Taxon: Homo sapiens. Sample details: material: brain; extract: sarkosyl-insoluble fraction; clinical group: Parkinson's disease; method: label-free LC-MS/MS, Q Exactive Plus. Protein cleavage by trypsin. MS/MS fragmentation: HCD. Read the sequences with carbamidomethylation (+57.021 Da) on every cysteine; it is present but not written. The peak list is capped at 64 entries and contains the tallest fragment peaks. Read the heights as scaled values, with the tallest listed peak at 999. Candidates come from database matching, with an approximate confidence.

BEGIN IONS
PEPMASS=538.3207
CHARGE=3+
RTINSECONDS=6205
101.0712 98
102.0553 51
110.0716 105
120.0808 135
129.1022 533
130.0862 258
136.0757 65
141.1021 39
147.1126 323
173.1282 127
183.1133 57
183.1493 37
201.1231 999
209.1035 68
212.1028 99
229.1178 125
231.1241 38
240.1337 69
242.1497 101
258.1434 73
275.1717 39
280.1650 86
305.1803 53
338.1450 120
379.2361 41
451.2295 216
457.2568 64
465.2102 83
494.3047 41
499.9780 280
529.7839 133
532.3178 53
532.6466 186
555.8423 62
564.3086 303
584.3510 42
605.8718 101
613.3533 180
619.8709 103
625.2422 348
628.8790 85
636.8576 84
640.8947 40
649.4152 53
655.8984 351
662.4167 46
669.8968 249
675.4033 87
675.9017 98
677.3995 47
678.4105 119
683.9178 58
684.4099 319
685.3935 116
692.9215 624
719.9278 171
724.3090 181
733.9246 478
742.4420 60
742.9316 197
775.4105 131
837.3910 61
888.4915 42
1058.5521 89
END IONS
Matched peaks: 201.12 (a2), 692.92 (y12²⁺), 129.10 (y1-H2O), 733.92 (b13²⁺), 147.11 (y1), 684.41 (y12-NH3²⁺), 499.98 (y13³⁺), 130.09 (y1-NH3), 669.90 (b12²⁺), 532.65 (precursor-NH3³⁺), 613.35 (b11²⁺), 229.12 (b2), 242.15 (LQ internal), 101.07 (Imm-Q), 258.14 (y2-NH3), 683.92 (y12-H2O²⁺), 532.32 (precursor-H2O³⁺), 584.35 (y10-NH3²⁺), 640.89 (y11-NH3²⁺), 275.17 (y2)
Leading candidate: DLSLTRAARLQLQK
How sure: fairly confident
Calculated monoisotopic mass: 1611.9420 Da | Precursor mass error: -1.1 ppm | Bond coverage: 5 of 13 | Protein: CREB-regulated transcription coactivator 1 (CRTC1, Q6UUV9) | Position in protein: 34-47 | Species: Homo sapiens | Precursor neutral mass: 1611.940 Da